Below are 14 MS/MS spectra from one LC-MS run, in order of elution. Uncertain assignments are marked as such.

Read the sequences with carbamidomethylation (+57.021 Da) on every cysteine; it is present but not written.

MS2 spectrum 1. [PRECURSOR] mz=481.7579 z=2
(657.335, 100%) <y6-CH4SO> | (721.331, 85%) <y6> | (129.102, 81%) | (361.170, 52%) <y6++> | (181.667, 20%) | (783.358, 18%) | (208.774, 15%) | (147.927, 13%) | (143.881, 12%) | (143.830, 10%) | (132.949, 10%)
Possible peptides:
1) KIPSSQM(ox)R, probability 0.60

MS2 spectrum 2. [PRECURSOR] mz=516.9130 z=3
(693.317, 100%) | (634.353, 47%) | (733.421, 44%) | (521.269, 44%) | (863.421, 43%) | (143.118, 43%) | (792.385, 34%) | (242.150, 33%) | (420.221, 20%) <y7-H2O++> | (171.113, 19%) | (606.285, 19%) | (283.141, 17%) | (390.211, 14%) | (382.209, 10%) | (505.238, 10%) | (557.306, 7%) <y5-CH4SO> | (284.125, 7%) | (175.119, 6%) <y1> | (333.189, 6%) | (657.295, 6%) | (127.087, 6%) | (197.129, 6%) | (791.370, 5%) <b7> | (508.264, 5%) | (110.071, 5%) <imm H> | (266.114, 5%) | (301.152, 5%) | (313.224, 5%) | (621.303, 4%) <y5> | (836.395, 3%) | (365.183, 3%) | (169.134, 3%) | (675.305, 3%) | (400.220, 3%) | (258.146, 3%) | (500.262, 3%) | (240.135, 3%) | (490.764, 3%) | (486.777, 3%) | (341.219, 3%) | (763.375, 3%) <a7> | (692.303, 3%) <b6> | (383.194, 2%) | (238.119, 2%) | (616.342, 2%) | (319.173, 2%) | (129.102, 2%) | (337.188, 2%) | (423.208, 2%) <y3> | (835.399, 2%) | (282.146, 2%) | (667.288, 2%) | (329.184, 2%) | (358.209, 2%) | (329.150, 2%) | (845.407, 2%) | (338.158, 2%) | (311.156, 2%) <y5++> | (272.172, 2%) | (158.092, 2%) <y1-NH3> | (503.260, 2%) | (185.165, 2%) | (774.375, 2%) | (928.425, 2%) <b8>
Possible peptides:
1) DFRGDTVHPTTM(ox)R, probability 0.90
Theoretical neutral mass: 1547.7151 Da
Species: Mycobacterium tuberculosis
Stretches of unproven order: D1-T6, P9-T10, T11-M12
Likely also present: GIAVSTDASGR [z=2] - b2 171.113, b3 242.150, y3 319.173, b4 341.219, y4 390.211, y5 505.238, y6 606.285, y7 693.317, y8 792.385, y9 863.421

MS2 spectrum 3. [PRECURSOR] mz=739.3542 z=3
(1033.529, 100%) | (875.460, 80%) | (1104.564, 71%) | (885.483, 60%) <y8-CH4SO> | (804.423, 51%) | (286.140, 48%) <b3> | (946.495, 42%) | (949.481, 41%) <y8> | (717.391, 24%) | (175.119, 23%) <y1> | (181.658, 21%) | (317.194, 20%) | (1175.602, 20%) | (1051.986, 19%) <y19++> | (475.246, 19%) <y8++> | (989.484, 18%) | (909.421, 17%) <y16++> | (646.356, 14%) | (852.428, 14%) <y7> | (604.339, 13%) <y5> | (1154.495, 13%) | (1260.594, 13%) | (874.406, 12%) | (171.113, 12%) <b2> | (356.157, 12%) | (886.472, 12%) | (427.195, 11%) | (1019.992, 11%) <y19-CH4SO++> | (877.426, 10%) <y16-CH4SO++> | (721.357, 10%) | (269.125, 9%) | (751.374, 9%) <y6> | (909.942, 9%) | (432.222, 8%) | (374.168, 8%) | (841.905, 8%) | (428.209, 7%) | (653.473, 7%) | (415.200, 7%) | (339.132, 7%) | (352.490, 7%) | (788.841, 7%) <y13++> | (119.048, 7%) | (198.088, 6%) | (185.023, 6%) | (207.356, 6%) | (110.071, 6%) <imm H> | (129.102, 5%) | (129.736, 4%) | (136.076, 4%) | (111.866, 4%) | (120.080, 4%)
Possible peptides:
1) IGDLAAVDHCSQPTM(ox)TTQVR, probability 0.99
Theoretical neutral mass: 2215.0362 Da
Species: Mycobacterium tuberculosis
Stretches of unproven order: A5-V7, D8-Q12, T16-V19
Likely also present: GASSAASAASATIDAAR [z=2] - y3 317.194, b5 374.168, y4 432.222, y6 646.356, y7 717.391, y8 804.423, y9 875.460, y10 946.495, y11 1033.529, y12 1104.564, y13 1175.602

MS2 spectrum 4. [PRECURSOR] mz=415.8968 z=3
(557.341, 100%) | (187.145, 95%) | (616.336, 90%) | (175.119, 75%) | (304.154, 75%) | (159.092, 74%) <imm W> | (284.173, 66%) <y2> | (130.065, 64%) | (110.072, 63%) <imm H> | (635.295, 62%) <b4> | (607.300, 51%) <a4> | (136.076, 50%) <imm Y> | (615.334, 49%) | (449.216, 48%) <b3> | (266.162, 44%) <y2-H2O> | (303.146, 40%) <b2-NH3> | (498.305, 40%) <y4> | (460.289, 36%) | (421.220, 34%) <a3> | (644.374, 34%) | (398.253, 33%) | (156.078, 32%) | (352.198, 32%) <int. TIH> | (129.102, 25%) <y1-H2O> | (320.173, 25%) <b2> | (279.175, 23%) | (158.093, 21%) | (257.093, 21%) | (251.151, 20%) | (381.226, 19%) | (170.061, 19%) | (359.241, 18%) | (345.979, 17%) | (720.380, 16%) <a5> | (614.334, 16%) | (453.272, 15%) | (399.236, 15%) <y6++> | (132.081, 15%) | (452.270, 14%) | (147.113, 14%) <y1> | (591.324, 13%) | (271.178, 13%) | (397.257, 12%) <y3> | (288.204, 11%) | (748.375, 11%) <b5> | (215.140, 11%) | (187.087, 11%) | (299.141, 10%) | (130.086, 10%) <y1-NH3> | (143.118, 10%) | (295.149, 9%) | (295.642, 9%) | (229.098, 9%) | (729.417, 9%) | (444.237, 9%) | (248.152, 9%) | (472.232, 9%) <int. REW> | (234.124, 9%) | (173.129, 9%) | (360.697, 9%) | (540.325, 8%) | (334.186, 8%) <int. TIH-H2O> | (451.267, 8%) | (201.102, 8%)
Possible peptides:
1) YREWLTIHK, probability 0.99
Theoretical neutral mass: 1244.6666 Da
Species: Mycobacterium tuberculosis
Stretches of unproven order: Y1-R2
Likely also present: WSPTALR [z=2] - y1 175.119, y2 288.204, y3 359.241, y4 460.289, y5 557.341, y6 644.374

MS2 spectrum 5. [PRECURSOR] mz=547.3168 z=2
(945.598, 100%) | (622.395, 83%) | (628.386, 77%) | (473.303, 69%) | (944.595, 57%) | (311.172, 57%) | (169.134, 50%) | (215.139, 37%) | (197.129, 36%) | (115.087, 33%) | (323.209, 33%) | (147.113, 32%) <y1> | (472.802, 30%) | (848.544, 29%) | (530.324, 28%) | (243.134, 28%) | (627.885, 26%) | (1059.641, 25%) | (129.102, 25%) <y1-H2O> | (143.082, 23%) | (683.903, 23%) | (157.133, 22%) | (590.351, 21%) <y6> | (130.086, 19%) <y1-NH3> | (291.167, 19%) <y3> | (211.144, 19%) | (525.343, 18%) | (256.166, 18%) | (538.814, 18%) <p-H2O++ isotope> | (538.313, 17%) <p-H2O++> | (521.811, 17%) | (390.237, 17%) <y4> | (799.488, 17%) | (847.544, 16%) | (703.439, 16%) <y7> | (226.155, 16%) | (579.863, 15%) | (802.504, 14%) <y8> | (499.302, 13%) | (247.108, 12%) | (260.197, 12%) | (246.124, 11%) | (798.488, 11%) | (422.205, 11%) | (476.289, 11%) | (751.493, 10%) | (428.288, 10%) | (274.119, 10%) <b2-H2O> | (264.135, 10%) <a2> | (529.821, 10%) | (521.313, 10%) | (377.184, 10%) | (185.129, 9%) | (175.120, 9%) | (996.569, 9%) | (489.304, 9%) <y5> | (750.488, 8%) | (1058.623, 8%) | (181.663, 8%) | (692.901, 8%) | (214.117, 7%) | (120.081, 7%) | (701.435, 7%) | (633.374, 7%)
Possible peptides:
1) QYVITVVSGK, probability 0.90
Theoretical neutral mass: 1092.6179 Da
Species: Mycobacterium tuberculosis
Stretches of unproven order: Q1-Y2, S8-G9
Likely also present: AALEPVNPPKPPPAIK [z=3] - b2 143.082, b3 256.166, y2 260.197, y4 428.288, y5 525.343, y6 622.395, y7 750.488, y8 847.544, y9 944.595

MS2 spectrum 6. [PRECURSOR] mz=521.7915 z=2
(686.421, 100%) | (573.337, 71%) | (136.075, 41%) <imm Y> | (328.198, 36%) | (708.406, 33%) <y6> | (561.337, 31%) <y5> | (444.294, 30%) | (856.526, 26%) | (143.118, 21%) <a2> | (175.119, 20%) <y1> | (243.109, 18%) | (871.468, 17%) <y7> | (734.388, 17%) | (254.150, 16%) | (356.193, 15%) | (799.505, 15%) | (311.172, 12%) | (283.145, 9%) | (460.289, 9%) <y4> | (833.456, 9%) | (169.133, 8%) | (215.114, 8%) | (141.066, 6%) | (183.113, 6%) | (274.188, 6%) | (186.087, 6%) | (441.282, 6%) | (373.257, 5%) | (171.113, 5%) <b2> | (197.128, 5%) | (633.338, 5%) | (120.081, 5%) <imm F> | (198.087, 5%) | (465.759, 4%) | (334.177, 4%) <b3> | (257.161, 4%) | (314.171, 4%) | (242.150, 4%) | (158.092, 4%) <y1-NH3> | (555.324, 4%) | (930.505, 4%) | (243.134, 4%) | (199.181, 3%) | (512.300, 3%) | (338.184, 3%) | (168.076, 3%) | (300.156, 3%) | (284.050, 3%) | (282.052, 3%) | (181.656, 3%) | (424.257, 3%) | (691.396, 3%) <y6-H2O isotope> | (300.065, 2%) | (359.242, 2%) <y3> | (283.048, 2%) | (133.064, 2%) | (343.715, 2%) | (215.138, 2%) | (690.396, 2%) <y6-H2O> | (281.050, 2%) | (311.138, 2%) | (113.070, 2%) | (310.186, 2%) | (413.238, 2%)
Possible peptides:
1) GLYFTTIAR selected as M+1, probability 0.90
Theoretical neutral mass: 1040.5655 Da
Stretches of unproven order: G1-L2, I7-A8
Likely also present: GGAGLIEAVVR [z=2] - b3 186.087, b4 243.109, y2 274.188, b5 356.193, y3 373.257, y4 444.294, y5 573.337, y6 686.421, y7 799.505, y8 856.526

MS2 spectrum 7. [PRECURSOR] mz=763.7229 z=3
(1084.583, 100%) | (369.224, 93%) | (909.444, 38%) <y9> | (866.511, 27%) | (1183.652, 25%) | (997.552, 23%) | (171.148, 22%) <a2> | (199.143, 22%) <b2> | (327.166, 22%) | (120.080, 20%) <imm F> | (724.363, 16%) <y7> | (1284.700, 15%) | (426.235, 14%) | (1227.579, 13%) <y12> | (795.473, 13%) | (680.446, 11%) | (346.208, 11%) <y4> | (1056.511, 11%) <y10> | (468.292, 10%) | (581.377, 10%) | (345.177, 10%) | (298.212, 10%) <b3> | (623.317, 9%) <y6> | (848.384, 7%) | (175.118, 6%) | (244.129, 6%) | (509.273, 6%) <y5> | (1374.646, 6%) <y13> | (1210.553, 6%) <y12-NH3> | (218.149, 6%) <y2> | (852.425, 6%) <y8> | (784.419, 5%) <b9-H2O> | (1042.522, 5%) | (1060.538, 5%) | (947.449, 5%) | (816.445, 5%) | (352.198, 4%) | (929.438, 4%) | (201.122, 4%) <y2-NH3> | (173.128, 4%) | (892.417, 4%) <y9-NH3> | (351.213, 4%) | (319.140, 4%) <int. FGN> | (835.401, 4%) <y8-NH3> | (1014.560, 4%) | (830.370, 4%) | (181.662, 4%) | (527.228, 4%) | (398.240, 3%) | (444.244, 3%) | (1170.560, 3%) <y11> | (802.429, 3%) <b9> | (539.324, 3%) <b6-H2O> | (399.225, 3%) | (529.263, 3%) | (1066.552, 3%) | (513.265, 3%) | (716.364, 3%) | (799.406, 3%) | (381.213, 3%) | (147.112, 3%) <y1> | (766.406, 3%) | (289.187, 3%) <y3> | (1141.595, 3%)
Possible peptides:
1) VVVATSTSGLFGNFGQTNYGAAK, probability 0.99
Theoretical neutral mass: 2288.1437 Da
Species: Mycobacterium tuberculosis
Stretches of unproven order: A4-G9
Likely also present: SGVTVSMADVLVPPR [z=2] - y1 175.118, b3 244.129, b4 345.177, y3 369.224, b5 444.244, y4 468.292, y5 581.377, y6 680.446, y7 795.473, b9 848.384, y8 866.511, b10 947.449, y9 997.552, b11 1060.538, y10 1084.583, y11 1183.652, y12 1284.700

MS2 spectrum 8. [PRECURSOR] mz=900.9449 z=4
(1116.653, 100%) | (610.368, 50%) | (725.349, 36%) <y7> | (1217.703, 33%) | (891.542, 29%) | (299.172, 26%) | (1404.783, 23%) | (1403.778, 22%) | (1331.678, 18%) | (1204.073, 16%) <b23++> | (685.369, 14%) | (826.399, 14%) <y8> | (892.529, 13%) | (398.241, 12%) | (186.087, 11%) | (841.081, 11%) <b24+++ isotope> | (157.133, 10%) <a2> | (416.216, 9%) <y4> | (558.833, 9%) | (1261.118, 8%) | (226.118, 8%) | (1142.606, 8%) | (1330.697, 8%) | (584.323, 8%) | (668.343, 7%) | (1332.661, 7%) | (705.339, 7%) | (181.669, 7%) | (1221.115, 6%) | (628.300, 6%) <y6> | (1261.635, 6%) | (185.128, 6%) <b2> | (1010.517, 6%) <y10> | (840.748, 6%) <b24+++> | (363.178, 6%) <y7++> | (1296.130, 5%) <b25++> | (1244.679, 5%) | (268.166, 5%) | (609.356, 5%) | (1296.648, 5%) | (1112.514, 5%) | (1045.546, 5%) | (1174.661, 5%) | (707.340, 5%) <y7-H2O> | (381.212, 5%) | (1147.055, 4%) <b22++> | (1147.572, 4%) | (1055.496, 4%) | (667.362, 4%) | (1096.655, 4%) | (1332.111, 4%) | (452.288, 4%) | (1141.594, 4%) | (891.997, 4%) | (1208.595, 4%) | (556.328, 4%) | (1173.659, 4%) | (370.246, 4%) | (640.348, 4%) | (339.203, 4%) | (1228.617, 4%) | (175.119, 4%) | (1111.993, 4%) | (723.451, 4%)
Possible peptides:
1) ALLDAGLLHGDCLTVTGHTM(ox)AENLAAITPPDPDGK, probability 0.90
Theoretical neutral mass: 3599.7600 Da
Species: Mycobacterium tuberculosis
Stretches of unproven order: A1-L2, L3-E22, A26-I27, P30-D31, P32-K35
Likely also present: ANLVWTPQPALPPQLR [z=2] - y1 175.119, b2 186.087, b3 299.172, b4 398.241, b5 584.323, y5 610.368, b6 685.369, y6 723.451, y8 891.542, y10 1116.653, y11 1217.703, y12 1403.778

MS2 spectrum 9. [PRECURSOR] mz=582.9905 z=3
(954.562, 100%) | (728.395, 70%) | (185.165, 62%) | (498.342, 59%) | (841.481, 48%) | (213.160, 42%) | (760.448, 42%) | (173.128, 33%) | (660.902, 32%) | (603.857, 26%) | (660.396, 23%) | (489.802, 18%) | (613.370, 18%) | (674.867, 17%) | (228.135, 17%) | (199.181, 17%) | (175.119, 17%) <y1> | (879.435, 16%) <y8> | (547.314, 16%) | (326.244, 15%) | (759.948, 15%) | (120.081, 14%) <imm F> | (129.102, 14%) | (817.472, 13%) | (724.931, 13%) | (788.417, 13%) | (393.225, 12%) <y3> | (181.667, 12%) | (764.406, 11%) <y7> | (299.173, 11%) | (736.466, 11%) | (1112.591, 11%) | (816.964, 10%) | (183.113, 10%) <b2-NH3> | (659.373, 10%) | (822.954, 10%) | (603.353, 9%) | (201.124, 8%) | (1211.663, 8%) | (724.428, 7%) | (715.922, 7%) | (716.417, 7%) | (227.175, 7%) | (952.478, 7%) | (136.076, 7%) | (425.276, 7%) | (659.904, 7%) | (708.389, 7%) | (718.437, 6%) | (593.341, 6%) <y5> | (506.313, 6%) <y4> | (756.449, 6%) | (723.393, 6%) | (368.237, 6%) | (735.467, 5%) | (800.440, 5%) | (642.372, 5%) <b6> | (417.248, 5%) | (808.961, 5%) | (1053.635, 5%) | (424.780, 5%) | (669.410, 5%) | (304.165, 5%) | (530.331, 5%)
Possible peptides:
1) AKPTLMLLDGNSLAFR, probability 0.90
2) TVTPHVGGPLEELLER, probability 0.05
Theoretical neutral mass: 1745.9498 Da
Species: Mycobacterium tuberculosis
Stretches of unproven order: A1-M6, G10-N11, A14-F15
Likely also present: LVLIDDPILR [z=2] - b2 213.160, b3 326.244, y4 498.342, y5 613.370, y6 728.395, y7 841.481, y8 954.562, y9 1053.635

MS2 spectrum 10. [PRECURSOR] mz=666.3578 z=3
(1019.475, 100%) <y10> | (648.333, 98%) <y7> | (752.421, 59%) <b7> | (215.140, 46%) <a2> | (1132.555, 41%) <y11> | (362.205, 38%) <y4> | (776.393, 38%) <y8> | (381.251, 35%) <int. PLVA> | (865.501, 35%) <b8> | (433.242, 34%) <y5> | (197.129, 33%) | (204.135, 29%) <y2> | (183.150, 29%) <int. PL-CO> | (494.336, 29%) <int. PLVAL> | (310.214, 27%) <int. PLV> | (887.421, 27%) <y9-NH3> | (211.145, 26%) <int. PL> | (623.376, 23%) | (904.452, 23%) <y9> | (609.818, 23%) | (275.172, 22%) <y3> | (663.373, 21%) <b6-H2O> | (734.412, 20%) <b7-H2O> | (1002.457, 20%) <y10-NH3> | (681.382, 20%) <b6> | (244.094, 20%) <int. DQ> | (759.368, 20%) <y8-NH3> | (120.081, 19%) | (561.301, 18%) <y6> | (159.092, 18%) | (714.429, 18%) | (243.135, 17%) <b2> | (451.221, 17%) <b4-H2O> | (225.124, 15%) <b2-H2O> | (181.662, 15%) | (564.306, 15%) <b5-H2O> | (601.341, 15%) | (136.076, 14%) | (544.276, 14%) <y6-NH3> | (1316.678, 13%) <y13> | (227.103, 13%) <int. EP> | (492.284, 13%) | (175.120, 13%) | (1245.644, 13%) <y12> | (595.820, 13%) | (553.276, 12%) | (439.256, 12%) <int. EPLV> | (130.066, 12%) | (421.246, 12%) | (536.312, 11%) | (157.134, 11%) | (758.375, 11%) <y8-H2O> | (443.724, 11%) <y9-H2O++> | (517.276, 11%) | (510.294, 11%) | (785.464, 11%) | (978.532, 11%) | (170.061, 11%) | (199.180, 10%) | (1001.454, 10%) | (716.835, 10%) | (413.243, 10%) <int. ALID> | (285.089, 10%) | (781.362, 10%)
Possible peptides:
1) EIEPLVALIDQQSQASAGK, probability 0.99
Theoretical neutral mass: 1996.0477 Da
Species: Mycobacterium tuberculosis
Stretches of unproven order: E1-I2, E3-V6, G18-K19

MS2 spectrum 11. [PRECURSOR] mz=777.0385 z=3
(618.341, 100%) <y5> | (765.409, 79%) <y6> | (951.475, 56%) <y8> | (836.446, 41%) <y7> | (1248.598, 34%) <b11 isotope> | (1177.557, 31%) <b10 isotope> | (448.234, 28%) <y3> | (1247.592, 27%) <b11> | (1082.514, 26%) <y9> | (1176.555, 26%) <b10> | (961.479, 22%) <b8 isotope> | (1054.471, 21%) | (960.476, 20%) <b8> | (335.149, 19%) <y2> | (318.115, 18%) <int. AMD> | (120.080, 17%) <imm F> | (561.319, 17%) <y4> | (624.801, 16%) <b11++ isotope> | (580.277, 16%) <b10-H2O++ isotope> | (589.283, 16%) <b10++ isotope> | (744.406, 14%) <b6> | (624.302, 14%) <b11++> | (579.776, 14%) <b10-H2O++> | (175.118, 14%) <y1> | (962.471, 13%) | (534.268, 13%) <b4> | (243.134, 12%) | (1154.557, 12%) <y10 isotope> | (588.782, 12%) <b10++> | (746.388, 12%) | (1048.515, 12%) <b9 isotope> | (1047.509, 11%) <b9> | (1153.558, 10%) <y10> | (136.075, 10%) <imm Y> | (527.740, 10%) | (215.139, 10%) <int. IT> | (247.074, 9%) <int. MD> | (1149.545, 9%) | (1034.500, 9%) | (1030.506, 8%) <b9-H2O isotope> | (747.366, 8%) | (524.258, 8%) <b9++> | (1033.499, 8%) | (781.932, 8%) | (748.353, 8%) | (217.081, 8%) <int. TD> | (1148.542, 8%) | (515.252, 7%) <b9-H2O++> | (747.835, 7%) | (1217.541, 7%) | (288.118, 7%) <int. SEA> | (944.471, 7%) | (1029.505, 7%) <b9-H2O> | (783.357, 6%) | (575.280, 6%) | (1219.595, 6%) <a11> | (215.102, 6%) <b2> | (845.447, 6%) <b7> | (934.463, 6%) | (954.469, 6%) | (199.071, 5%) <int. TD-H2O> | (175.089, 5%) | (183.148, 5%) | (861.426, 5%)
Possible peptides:
1) VDYRPITDSEAMDAFGLLCR, probability 0.99
Theoretical neutral mass: 2328.0879 Da
Species: Mycobacterium tuberculosis
Stretches of unproven order: V1-D2, Y3-R4, P5-I6

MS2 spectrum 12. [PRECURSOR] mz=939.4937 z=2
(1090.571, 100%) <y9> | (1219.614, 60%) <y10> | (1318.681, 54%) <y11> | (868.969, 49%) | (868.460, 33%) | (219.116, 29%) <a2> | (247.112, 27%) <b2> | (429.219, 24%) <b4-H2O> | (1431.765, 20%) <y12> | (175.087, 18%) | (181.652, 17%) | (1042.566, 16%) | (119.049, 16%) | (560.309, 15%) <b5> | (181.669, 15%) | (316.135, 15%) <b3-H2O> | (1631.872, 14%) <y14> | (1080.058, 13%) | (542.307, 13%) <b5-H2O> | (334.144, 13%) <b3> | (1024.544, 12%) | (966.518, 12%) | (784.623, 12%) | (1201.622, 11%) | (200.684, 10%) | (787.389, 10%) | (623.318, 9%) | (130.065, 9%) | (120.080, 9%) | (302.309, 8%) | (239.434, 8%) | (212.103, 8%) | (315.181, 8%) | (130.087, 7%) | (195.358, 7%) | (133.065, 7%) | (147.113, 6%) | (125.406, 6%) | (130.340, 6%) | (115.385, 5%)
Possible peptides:
1) M(ox)VSLLVEPWYALVGER, probability 0.90
Theoretical neutral mass: 1876.9757 Da
Species: Mycobacterium tuberculosis
Stretches of unproven order: M1-V2, P8-R16

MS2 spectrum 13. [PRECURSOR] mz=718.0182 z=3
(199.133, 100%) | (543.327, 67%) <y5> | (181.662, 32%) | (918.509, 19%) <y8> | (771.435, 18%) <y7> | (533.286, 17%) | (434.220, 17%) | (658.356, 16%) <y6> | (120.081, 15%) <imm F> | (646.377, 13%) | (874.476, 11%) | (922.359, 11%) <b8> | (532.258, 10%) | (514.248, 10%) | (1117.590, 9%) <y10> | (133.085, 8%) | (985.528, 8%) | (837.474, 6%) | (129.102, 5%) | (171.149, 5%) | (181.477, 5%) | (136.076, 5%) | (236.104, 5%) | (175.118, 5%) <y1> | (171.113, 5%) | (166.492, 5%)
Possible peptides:
1) FDADACELLAQFLDPATVR, probability 0.90
Theoretical neutral mass: 2151.0307 Da
Species: Mycobacterium tuberculosis
Stretches of unproven order: F1-L8, A10-Q11, P15-V18

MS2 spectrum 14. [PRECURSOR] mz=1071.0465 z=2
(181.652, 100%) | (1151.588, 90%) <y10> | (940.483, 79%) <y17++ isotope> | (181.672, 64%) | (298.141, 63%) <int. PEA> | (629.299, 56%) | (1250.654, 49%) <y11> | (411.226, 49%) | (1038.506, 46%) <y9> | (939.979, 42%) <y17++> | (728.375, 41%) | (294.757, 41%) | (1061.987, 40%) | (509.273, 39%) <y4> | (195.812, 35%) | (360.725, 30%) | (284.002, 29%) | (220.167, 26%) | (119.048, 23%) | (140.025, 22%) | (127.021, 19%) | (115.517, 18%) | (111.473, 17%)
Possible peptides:
1) YVPEALM(ox)AVIEEVTAAYQK, probability 0.90
Theoretical neutral mass: 2140.0762 Da
Species: Mycobacterium tuberculosis
Stretches of unproven order: Y1-V2, P3-A8, E11-A15, A16-K19

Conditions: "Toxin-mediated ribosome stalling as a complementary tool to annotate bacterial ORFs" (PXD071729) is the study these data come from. Organism: Mycobacterium tuberculosis H37Rv. Proteolytic enzyme: trypsin. MS instrument: Orbitrap Eclipse.